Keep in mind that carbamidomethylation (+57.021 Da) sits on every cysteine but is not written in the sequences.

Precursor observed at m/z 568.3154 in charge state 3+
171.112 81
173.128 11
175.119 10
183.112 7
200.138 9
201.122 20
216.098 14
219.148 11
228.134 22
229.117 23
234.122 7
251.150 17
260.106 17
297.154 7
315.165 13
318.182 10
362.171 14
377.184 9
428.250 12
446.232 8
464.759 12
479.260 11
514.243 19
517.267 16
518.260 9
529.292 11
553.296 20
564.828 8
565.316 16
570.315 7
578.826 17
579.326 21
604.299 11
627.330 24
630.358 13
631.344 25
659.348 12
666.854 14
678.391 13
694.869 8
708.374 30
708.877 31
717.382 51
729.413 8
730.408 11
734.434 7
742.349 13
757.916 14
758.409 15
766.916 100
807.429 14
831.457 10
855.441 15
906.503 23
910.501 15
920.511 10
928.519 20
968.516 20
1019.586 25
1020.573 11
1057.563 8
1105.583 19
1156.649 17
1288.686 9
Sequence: AVVTNLHLLDLHMQV
Confidence: confident
Elemental formula: C76H127N21O21S | Error: +0.4 ppm | Share of listed intensity explained: 60% | Bonds covered: 10 of 14 | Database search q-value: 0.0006 | Peptide ends: one end was not made by the enzyme | Residues the ladder does not order: A1-V2, N5-L6, M13-V15
Ions assigned: y3 = 377.184, y4 = 514.243, y5 = 627.330, y6 = 742.349, y7 = 855.441, y8 = 968.516, y9 = 1105.583, y9 2+ = 553.296, y11 2+ = 666.854, y12 2+ = 717.382, y13 2+ = 766.916, b2 = 171.112, y2-H2O = 228.134, y2-NH3 = 229.117, y12-H2O 2+ = 708.374, y12-NH3 2+ = 708.877, y13-H2O 2+ = 757.916, y13-NH3 2+ = 758.409, b8-NH3 = 831.457, internal VT-CO = 173.128, internal VT-H2O = 183.112, internal VT = 201.122, internal TN = 216.098, internal LH = 251.150, internal MQ = 260.106, internal VTN-H2O = 297.154, internal VTN = 315.165, internal VTNL = 428.250, internal HLLD = 479.260

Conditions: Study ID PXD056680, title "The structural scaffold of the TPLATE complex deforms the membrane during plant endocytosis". The material is from Arabidopsis thaliana. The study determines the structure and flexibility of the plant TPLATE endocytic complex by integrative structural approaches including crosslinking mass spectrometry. Digestion was done with trypsin.